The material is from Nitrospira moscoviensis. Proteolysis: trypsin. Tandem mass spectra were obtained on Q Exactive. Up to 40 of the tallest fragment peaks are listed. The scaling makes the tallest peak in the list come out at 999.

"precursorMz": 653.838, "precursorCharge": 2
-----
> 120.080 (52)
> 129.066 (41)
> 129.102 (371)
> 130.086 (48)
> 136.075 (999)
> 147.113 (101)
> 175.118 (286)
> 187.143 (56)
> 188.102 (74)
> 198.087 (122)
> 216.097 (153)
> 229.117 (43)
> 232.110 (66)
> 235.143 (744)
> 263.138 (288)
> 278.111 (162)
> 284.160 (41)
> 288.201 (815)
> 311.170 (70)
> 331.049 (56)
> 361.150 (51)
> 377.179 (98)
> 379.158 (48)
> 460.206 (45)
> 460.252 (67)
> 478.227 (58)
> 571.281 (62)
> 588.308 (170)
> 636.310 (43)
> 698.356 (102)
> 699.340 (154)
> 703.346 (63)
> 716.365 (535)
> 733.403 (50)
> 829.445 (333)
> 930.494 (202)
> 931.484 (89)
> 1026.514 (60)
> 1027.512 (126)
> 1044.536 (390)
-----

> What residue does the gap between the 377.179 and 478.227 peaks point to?
Gap: 101.048 | Match: threonine (T) | Residue mass: 101.048

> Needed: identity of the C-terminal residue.
R, arginine.

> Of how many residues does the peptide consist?
It has 11 residues.

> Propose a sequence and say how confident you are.
VYNTIQQGDLR
Posterior probability: 99%

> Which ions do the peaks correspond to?
175.118 (y1); 288.201 (y2); 460.252 (y4); 588.308 (y5); 716.365 (y6); 829.445 (y7); 930.494 (y8); 1044.536 (y9); 263.138 (b2); 377.179 (b3); 478.227 (b4); 571.281 (y5-NH3); 698.356 (y6-H2O); 699.340 (y6-NH3); 1027.512 (y9-NH3); 235.143 (a2); 188.102 (internal NT-CO); 198.087 (internal NT-H2O); 216.097 (internal NT); 229.117 (internal DL); 278.111 (internal YN); 361.150 (internal YNT-H2O); 379.158 (internal YNT); 136.075 (immonium Y)

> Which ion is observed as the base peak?
The signal at m/z 136.075 is annotated immonium Y: the immonium ion of tyrosine.

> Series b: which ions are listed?
b2, b3 and b4.

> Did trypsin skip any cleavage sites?
No site was missed.

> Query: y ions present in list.
y1, y2, y4, y5, y6, y7, y8 and y9.